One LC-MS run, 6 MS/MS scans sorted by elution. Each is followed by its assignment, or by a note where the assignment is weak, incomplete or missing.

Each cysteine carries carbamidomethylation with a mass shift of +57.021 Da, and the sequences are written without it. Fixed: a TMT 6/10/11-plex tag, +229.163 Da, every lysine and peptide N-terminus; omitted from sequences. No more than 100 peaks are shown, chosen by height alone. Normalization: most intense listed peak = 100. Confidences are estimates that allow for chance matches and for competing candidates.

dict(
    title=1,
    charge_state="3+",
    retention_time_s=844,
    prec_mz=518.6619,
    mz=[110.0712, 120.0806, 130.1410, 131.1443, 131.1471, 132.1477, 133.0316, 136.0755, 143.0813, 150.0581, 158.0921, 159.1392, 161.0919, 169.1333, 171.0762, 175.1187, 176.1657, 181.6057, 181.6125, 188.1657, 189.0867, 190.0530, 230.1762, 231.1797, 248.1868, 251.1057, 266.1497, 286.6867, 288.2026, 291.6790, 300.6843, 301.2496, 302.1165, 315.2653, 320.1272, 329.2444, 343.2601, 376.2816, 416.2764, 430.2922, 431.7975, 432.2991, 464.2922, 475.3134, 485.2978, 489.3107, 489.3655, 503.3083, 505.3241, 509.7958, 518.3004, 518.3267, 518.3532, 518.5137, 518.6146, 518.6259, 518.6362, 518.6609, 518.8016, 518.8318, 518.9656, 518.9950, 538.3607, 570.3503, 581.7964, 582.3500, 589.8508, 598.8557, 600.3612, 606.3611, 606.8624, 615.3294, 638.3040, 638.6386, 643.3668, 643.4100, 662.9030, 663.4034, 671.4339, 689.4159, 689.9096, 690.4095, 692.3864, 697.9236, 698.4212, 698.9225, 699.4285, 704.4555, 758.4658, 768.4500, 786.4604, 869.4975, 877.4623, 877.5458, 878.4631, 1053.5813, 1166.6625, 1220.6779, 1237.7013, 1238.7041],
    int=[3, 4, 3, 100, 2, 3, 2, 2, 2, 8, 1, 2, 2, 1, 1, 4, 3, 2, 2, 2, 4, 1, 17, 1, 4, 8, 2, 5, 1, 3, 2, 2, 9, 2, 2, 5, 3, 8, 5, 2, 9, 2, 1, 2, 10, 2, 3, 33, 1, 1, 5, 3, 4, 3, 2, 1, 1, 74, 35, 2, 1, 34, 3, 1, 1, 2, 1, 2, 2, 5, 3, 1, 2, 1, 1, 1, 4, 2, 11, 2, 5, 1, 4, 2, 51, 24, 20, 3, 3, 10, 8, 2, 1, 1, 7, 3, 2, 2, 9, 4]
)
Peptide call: LSFDKEK, 90%
Theoretical neutral mass: 1552.9433 Da | Mass error: +13.2 ppm | Order taken from the database: none
Peak assignments: 120.0806 imm F, 130.1410 tag reporter, 131.1443 tag reporter, 131.1471 tag reporter, 132.1477 tag reporter 13C, 315.2653 a1, 343.2601 b1, 376.2816 y1, 430.2922 b2, 431.7975 y3^2, 432.2991 y3^2 13C, 489.3107 y4^2, 505.3241 y2, 518.6609 precursor^3, 589.8508 b6^2, 606.3611 y6^2, 606.8624 y6^2 13C, 692.3864 b4

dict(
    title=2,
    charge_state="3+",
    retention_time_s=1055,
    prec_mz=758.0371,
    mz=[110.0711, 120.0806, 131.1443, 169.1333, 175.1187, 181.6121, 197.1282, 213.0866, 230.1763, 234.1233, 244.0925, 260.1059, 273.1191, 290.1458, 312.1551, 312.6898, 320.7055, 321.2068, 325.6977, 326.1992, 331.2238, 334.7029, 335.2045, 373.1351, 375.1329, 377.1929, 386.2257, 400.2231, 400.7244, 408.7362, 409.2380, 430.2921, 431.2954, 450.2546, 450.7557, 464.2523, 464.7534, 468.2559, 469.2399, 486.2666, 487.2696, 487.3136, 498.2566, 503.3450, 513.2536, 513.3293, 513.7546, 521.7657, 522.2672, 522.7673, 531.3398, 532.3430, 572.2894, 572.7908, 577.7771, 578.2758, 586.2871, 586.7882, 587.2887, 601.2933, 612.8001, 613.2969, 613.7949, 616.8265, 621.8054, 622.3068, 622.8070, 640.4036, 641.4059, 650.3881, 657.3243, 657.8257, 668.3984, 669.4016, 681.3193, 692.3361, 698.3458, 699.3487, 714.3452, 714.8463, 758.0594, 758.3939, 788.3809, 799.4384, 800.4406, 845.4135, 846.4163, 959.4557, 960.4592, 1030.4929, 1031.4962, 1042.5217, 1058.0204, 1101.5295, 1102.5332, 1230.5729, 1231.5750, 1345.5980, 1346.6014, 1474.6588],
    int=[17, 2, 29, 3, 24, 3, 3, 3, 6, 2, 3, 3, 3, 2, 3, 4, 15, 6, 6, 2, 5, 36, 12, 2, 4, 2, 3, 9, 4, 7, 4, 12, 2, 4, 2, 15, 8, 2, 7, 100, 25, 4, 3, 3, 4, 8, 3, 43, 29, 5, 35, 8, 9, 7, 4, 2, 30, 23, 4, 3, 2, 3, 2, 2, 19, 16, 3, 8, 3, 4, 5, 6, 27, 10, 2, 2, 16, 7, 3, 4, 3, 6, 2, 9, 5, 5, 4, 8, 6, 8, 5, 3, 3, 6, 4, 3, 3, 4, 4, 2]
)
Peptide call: TVTHMQDEAANFPDPVDR, 99%
Theoretical neutral mass: 2271.0793 Da | Mass error: +4.5 ppm | Order taken from the database: P15-V16
Peak assignments: 110.0711 imm H, 120.0806 imm F, 131.1443 tag reporter, 169.1333 internal-PV-CO, 175.1187 y1, 197.1282 internal-PV, 213.0866 internal-PD, 244.0925 internal-QD, 260.1059 internal-MQ, 273.1191 y2-NH3, 290.1458 y2, 312.1551 internal-DPV, 325.6977 b4-H2O^2, 326.1992 b4-H2O^2 13C, 331.2238 b1, 334.7029 b4^2, 335.2045 b4^2 13C, 373.1351 internal-QDE, 375.1329 internal-MQD, 400.2231 b5^2, 400.7244 b5^2 13C, 430.2921 b2, 431.2954 b2 13C, 464.2523 b6^2, 464.7534 b6^2 13C, 468.2559 y4-H2O, 469.2399 y4-NH3, 486.2666 y4, 487.2696 y4 13C, 503.3450 a3, 513.2536 b7-NH3^2, 513.3293 b3-H2O, 513.7546 b7-NH3^2 13C, 521.7657 b7^2, 522.2672 b7^2 13C, 522.7673 b7^2 13C2, 531.3398 b3, 532.3430 b3 13C, 577.7771 b8-NH3^2, 578.2758 b8-NH3^2 13C, 586.2871 b8^2, 586.7882 b8^2 13C, 587.2887 b8^2 13C2, 601.2933 y5, 612.8001 b9-H2O^2, 613.2969 b9-NH3^2, 613.7949 b9-NH3^2 13C, 621.8054 b9^2, 622.3068 b9^2 13C, 622.8070 b9^2 13C2, 640.4036 a4, 641.4059 a4 13C, 650.3881 b4-H2O, 657.3243 b10^2, 657.8257 b10^2 13C, 668.3984 b4, 669.4016 b4 13C, 681.3193 y6-NH3, 698.3458 y6, 699.3487 y6 13C, 714.3452 b11^2, 714.8463 b11^2 13C, 799.4384 b5, 800.4406 b5 13C, 845.4135 y7, 846.4163 y7 13C, 959.4557 y8, 960.4592 y8 13C, 1030.4929 y9, 1031.4962 y9 13C, 1042.5217 b7, 1101.5295 y10, 1102.5332 y10 13C, 1230.5729 y11, 1231.5750 y11 13C, 1345.5980 y12, 1346.6014 y12 13C

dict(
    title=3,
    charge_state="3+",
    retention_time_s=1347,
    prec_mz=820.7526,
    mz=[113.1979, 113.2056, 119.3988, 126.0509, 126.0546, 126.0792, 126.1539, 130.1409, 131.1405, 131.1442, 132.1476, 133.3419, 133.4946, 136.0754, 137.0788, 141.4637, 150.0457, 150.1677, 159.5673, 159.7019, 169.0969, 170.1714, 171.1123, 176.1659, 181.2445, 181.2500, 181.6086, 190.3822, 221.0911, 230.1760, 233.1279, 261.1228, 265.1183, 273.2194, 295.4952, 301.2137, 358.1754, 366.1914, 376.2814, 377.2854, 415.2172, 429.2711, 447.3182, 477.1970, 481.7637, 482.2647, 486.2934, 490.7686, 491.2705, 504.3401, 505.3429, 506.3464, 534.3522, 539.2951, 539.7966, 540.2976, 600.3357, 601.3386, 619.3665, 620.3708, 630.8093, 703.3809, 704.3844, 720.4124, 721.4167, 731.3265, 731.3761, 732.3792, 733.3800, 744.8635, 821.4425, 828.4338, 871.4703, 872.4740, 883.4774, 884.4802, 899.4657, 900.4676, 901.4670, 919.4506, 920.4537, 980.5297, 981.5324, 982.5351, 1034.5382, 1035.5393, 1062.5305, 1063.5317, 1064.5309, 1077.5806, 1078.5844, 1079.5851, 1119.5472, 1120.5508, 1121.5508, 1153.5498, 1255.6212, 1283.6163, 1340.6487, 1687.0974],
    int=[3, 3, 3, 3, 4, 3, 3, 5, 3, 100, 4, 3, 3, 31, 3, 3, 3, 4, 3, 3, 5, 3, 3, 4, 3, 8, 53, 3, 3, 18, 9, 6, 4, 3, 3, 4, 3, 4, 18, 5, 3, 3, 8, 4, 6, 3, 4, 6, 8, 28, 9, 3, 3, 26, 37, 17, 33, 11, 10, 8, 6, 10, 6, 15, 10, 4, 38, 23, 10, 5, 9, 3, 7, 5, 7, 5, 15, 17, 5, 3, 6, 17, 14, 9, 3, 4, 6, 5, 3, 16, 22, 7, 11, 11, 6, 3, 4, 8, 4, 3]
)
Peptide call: AQGNMPAYGYTPPYTDGAK, 99%
Theoretical neutral mass: 2459.2197 Da | Mass error: +6.6 ppm | Order taken from the database: Y10-T11
Peak assignments: 130.1409 tag reporter, 131.1405 tag reporter, 131.1442 tag reporter, 132.1476 tag reporter 13C, 136.0754 imm Y, 137.0788 imm Y 13C, 169.0969 internal-PA, 233.1279 internal-PY-CO, 261.1228 internal-PY, 265.1183 internal-YT, 301.2137 b1, 358.1754 internal-PPY, 376.2814 y1, 377.2854 y1 13C, 429.2711 b2, 447.3182 y2, 481.7637 y7-H2O^2, 482.2647 y7-H2O^2 13C, 486.2934 b3, 490.7686 y7^2, 504.3401 y3, 505.3429 y3 13C, 506.3464 y3 13C2, 539.2951 y8^2, 600.3357 b4, 601.3386 b4 13C, 619.3665 y4, 620.3708 y4 13C, 703.3809 y5-NH3, 704.3844 y5-NH3 13C, 720.4124 y5, 721.4167 y5 13C, 731.3761 b5, 732.3792 b5 13C, 733.3800 b5 13C2, 828.4338 b6, 871.4703 a7, 872.4740 a7 13C, 883.4774 y6, 884.4802 y6 13C, 899.4657 b7, 980.5297 y7, 981.5324 y7 13C, 982.5351 y7 13C2, 1034.5382 a8, 1062.5305 b8, 1063.5317 b8 13C, 1064.5309 b8 13C2, 1077.5806 y8, 1119.5472 b9, 1120.5508 b9 13C, 1121.5508 b9 13C2

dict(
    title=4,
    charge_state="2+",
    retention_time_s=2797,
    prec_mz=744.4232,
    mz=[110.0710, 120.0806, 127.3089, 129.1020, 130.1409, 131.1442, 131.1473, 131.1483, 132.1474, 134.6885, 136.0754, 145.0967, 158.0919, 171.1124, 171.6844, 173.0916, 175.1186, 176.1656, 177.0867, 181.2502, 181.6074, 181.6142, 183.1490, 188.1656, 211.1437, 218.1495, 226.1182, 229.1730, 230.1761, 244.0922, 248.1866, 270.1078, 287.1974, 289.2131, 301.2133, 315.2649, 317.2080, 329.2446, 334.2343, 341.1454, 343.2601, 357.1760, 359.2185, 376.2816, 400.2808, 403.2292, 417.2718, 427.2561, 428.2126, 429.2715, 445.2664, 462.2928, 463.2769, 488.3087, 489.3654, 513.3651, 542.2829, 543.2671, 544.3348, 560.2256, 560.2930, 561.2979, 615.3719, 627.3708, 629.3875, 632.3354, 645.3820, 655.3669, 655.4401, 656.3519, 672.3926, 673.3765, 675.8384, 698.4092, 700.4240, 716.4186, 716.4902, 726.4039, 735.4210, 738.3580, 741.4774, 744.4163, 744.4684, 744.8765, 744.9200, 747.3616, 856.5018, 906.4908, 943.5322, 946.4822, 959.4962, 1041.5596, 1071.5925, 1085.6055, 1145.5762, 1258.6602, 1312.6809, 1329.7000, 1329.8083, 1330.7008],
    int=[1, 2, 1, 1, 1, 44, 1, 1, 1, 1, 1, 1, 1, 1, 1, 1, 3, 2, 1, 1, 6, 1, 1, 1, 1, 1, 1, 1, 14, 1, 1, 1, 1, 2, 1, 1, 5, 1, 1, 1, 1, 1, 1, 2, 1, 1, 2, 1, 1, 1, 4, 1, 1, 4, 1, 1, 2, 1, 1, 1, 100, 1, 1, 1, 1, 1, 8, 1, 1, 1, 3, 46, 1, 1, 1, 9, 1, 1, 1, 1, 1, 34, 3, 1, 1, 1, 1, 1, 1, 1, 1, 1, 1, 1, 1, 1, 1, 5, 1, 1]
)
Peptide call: LGILDDSQLER, 60%
Peak assignments: 130.1409 tag reporter, 131.1442 tag reporter, 131.1473 tag reporter, 131.1483 tag reporter, 132.1474 tag reporter 13C, 158.0919 y1-NH3, 175.1186 y1, 315.2649 a1, 343.2601 b1, 400.2808 b2, 513.3651 b3, 632.3354 y5, 735.4210 precursor-H2O^2, 741.4774 b5, 744.4163 precursor^2, 744.9200 precursor^2 13C, 747.3616 y6, 856.5018 b6, 943.5322 b7, 1071.5925 b8, 1145.5762 y10

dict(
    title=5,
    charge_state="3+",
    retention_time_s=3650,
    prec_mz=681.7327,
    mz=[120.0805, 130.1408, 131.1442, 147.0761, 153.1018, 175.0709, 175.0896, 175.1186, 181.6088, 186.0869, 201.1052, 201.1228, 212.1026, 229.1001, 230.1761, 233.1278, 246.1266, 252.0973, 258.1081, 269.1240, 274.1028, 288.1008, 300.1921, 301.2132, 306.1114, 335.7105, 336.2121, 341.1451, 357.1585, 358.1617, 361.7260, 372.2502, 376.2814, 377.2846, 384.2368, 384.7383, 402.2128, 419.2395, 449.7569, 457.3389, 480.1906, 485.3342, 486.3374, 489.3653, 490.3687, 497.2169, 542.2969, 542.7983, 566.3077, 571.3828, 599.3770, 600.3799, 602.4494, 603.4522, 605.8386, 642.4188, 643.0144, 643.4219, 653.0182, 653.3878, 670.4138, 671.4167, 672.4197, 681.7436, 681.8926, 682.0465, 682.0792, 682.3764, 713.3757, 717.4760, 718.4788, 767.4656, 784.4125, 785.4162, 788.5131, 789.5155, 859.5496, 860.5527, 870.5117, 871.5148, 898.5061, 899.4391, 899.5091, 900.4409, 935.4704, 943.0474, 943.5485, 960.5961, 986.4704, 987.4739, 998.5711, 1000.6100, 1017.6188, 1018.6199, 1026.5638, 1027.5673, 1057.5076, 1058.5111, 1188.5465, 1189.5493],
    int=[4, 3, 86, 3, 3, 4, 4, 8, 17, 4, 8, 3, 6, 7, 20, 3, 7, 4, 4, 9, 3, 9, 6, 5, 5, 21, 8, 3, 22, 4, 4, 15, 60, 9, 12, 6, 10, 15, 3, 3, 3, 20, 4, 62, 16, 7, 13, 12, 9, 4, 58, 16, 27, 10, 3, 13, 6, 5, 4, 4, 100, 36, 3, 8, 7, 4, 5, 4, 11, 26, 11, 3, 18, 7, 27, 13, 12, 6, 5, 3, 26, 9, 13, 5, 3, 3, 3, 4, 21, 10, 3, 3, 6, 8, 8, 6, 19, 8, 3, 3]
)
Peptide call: AAINAPMQGTAADIIK, 99%
Theoretical neutral mass: 2042.1600 Da | Mass error: +8.0 ppm | Order taken from the database: none
Peak assignments: 130.1408 tag reporter, 131.1442 tag reporter, 186.0869 internal-NA, 201.1052 internal-PM-CO, 229.1001 internal-PM, 258.1081 internal-AAD, 301.2132 b1, 372.2502 b2, 376.2814 y1, 377.2846 y1 13C, 457.3389 a3, 485.3342 b3, 486.3374 b3 13C, 489.3653 y2, 490.3687 y2 13C, 571.3828 a4, 599.3770 b4, 600.3799 b4 13C, 602.4494 y3, 603.4522 y3 13C, 642.4188 a5, 643.4219 a5 13C, 653.3878 b5-NH3, 670.4138 b5, 671.4167 b5 13C, 672.4197 b5 13C2, 717.4760 y4, 718.4788 y4 13C, 767.4656 b6, 788.5131 y5, 789.5155 y5 13C, 859.5496 y6, 860.5527 y6 13C, 870.5117 a7, 871.5148 a7 13C, 898.5061 b7, 899.5091 b7 13C, 960.5961 y7, 998.5711 a8, 1000.6100 y8-NH3, 1017.6188 y8, 1018.6199 y8 13C, 1026.5638 b8, 1027.5673 b8 13C

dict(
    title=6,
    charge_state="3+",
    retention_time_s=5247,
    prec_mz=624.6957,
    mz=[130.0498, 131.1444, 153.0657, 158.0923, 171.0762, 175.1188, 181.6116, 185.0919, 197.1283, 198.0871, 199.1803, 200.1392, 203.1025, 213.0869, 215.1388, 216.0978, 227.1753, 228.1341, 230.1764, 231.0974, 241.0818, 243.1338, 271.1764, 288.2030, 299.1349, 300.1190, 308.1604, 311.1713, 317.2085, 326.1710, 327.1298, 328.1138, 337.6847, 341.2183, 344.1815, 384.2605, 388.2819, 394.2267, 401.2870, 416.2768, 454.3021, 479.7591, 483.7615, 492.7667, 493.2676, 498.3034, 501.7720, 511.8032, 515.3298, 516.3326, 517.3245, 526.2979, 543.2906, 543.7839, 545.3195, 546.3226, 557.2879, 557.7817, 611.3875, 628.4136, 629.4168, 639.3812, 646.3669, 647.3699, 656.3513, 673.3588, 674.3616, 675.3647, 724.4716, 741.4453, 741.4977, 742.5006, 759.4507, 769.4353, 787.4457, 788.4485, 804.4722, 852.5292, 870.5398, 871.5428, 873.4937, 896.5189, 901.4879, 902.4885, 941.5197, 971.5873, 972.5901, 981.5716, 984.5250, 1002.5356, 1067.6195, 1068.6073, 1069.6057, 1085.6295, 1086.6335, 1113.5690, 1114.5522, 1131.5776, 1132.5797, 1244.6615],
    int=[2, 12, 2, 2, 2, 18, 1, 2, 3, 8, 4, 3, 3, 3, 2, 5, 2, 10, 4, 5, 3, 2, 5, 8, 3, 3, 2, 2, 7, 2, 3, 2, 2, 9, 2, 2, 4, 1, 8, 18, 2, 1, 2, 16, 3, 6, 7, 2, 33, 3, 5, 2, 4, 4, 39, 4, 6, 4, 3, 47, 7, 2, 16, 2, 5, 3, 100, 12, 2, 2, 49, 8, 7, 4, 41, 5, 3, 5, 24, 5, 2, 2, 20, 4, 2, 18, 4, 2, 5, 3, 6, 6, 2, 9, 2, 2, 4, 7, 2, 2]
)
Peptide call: SVEELNTELLNLLR, 99%
Theoretical neutral mass: 1871.0567 Da | Mass error: +4.6 ppm | Order taken from the database: none
Peak assignments: 131.1444 tag reporter, 158.0923 y1-NH3, 175.1188 y1, 198.0871 internal-NT-H2O, 199.1803 internal-LL-CO, 200.1392 internal-LN-CO, 203.1025 internal-TE-CO, 213.0869 internal-TE-H2O, 215.1388 internal-EL-CO, 216.0978 internal-NT, 227.1753 internal-LL, 228.1341 internal-LN, 231.0974 internal-TE, 243.1338 internal-EL, 271.1764 y2-NH3, 288.2030 y2, 317.2085 b1, 326.1710 internal-TEL-H2O, 341.2183 internal-LLN, 344.1815 internal-TEL, 384.2605 y3-NH3, 388.2819 a2, 401.2870 y3, 416.2768 b2, 454.3021 internal-LLNL, 498.3034 y4-NH3, 515.3298 y4, 516.3326 y4 13C, 517.3245 a3, 545.3195 b3, 546.3226 b3 13C, 611.3875 y5-NH3, 628.4136 y5, 629.4168 y5 13C, 656.3513 b4-H2O, 674.3616 b4, 675.3647 b4 13C, 724.4716 y6-NH3, 741.4977 y6, 742.5006 y6 13C, 759.4507 a5, 769.4353 b5-H2O, 787.4457 b5, 788.4485 b5 13C, 852.5292 y7-H2O, 870.5398 y7, 871.5428 y7 13C, 873.4937 a6, 901.4879 b6, 902.4885 b6 13C, 971.5873 y8, 972.5901 y8 13C, 984.5250 b7-H2O, 1002.5356 b7, 1067.6195 y9-H2O, 1068.6073 y9-NH3, 1069.6057 y9-NH3 13C, 1085.6295 y9, 1086.6335 y9 13C, 1113.5690 b8-H2O, 1114.5522 b8-NH3, 1131.5776 b8, 1132.5797 b8 13C, 1244.6615 b9

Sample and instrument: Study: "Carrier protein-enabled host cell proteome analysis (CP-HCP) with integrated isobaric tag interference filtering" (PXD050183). In terms of species, the sample is from Escherichia coli. Conditions of this sample: strain: DH5-alpha; material: cell lysate digest; medium: LB broth. Proteolysis was carried out with trypsin. Run on Orbitrap Fusion, fragmented with HCD.